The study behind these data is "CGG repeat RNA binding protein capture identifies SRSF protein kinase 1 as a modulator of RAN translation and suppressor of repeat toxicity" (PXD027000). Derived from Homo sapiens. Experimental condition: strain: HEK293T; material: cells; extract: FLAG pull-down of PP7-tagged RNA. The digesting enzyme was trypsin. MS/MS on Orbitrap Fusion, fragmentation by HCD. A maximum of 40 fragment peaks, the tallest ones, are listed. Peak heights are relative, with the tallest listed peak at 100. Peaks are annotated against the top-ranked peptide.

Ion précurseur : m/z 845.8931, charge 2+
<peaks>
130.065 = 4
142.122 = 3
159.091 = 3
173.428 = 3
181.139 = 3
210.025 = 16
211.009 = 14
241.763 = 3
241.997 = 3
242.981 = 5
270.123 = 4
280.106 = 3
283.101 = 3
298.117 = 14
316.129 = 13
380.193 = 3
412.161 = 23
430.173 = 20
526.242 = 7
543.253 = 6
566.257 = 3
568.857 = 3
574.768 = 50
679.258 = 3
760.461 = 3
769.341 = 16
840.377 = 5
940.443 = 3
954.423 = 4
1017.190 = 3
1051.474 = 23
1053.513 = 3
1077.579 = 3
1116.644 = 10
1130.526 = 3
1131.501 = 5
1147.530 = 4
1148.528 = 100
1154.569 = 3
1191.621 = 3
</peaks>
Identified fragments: [(181.139, "y1"), (769.341, "y6"), (840.377, "y7"), (954.423, "y8"), (1051.474, "y9"), (526.242, "y9++"), (1148.528, "y10"), (574.768, "y10++"), (316.129, "b2"), (430.173, "b3"), (543.253, "b4"), (1130.526, "y10-H2O"), (1131.501, "y10-NH3"), (566.257, "y10-NH3++"), (298.117, "b2-H2O"), (412.161, "b3-H2O"), (380.193, "internal PPNA"), (159.091, "Imm-W")]
Likeliest peptide: EWNLPPNAPAC(+57.02)MER(+6.02) (prob. 99%)
Modified residues: carbamidomethylation on C11 and a heavy SILAC label on R14
Calculated mass: 1689.7699 Da
Matched intensity: 75%
Bond coverage: 8 of 13
Protein match: Methylosome protein WDR77 (WDR77, Q9BQA1)
Neutral mass: 1689.772 Da